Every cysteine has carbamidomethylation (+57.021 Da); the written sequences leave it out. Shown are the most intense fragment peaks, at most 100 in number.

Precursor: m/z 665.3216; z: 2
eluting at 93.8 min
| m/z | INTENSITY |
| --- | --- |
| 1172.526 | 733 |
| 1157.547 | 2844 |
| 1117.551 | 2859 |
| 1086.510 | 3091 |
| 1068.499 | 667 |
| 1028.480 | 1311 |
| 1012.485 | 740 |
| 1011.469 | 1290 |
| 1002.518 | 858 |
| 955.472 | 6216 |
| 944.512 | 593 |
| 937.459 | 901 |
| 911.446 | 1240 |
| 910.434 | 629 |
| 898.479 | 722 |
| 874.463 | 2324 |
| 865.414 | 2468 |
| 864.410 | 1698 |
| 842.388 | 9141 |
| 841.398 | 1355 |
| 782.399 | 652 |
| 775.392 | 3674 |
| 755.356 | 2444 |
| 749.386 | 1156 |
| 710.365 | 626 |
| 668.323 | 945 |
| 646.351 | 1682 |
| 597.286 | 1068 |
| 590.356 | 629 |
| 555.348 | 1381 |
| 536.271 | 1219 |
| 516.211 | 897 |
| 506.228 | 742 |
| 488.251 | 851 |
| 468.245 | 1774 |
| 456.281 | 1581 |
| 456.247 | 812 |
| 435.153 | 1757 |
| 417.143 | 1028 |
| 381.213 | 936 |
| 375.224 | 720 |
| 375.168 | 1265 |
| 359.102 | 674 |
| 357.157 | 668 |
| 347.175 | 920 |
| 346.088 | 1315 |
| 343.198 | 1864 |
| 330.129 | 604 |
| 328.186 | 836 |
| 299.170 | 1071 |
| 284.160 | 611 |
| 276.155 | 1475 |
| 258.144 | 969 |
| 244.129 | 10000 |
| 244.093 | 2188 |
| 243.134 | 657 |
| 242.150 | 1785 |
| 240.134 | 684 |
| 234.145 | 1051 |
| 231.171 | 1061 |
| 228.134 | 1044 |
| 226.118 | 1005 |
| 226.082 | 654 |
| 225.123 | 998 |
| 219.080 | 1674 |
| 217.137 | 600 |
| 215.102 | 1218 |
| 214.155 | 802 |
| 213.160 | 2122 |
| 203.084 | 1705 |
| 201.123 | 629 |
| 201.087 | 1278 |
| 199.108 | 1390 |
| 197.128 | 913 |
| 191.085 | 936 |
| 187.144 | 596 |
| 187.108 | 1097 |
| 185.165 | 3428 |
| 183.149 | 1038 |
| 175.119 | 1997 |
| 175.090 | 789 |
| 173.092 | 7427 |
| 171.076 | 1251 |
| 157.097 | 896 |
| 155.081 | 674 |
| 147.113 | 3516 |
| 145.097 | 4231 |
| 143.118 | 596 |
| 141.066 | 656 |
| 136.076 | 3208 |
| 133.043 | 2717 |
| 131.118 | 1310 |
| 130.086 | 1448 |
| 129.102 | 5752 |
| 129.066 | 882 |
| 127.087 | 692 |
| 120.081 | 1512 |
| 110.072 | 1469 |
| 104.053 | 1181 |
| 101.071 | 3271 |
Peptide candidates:
- TAAMLSSAESFSK: 99%
Monoisotopic mass: 1328.6282 Da
Backbone bonds with an ion: 11 of 12
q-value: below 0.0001
Protein match: Syntaxin-binding protein 5 (STXBP5, Q5T5C0)
Organism: Homo sapiens
Observed mass: 1328.629 Da
Explained peaks: y1 (147.113); y2 (234.145); y3 (381.213); y4 (468.245); y5 (597.286); y6 (668.323); y7 (755.356); y8 (842.388); y9 (955.472); y10 (1086.510); y11 (1157.547); b2 (173.092); b3 (244.129); b4 (375.168); b5 (488.251); y1-H2O (129.102); y1-NH3 (130.086); y9-H2O (937.459); y10-H2O (1068.499); b2-H2O (155.081); b3-H2O (226.118); b4-H2O (357.157); a2 (145.097); a4 (347.175); imm(M) (104.053); imm(F) (120.081)

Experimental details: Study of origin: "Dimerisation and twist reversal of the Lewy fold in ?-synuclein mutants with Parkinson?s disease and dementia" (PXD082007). The sample under study is from Homo sapiens. Experimental condition: material: brain; extract: sarkosyl-insoluble fraction; clinical group: Parkinson's disease; method: label-free LC-MS/MS, Q Exactive Plus. The protein sample was treated with trypsin for digestion. Acquired with HCD fragmentation.